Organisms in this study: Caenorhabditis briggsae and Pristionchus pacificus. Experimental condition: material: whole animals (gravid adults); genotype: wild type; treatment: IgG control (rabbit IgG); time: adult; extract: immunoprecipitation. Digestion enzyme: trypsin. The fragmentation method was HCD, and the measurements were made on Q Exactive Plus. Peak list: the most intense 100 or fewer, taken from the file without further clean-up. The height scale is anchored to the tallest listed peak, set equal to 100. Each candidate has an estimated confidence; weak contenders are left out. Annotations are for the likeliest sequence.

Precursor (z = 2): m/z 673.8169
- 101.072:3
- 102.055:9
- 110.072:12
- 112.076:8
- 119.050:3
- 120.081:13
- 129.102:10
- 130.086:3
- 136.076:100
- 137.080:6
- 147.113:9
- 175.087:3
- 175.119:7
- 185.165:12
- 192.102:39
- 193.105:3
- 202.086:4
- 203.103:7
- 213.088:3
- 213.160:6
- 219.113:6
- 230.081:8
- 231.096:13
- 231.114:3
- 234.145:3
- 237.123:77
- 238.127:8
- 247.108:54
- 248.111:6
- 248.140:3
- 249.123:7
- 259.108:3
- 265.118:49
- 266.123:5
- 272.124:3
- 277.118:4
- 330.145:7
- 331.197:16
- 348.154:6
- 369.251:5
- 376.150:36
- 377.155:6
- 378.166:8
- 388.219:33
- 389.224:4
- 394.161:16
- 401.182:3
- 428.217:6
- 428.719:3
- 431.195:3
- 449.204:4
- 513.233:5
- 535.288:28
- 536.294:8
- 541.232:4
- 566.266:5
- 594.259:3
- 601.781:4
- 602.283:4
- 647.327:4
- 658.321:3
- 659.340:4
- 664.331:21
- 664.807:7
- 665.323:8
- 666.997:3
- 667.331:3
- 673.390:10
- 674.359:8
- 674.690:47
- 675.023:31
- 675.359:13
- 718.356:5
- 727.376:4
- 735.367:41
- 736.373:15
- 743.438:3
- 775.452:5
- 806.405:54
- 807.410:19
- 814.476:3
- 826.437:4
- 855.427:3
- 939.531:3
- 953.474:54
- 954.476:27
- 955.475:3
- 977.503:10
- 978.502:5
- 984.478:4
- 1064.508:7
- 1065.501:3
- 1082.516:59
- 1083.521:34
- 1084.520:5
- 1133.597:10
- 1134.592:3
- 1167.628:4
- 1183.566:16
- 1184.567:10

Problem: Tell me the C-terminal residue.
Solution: It is lysine (K).

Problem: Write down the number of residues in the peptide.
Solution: Its length is 12 residues.

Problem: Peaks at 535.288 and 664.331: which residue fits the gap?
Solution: The gap comes to 129.043. The residue that fits is glutamate (E), residue mass 129.043.

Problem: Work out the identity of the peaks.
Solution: 102.06 immonium E, 120.08 immonium F, 129.10 y1-H2O, 130.09 y1-NH3, 136.08 immonium Y, 137.08 immonium Y isotope, 147.11 y1, 203.10 int TE-CO, 213.09 int TE-H2O, 219.11 int FA, 231.10 int TE, 234.15 y2, 237.12 a2, 238.13 a2 isotope, 247.11 b2-H2O, 248.11 b2-H2O isotope, 249.12 int EF-CO, 259.11 int EF-H2O, 265.12 b2, 266.12 b2 isotope, 272.12 int AAE, 277.12 int EF, 330.15 int EFA-H2O, 331.20 y3, 348.15 int EFA, 376.15 b3-H2O, 377.16 b3-H2O isotope, 378.17 int TEF, 388.22 y4, 389.22 y4 isotope, 394.16 b3, 431.20 int EFGP, 449.20 int TEFA, 513.23 a4, 535.29 y5, 536.29 y5 isotope, 541.23 b4, 594.26 b5-H2O, 664.33 y6, 664.81 p-H2O++, 735.37 y7, 736.37 y7 isotope, 806.41 y8, 807.41 y8 isotope, 953.47 y9, 954.48 y9 isotope, 955.48 y9 2nd isotope, 1064.51 y10-H2O, 1082.52 y10, 1083.52 y10 isotope, 1084.52 y10 2nd isotope, 1183.57 y11, 1184.57 y11 isotope

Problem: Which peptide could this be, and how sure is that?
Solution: YTEFAAEFGPSK
Est. probability: 0.99
Runners-up: none found

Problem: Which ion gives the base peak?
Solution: Identity of m/z 136.076: immonium Y - the immonium ion of tyrosine.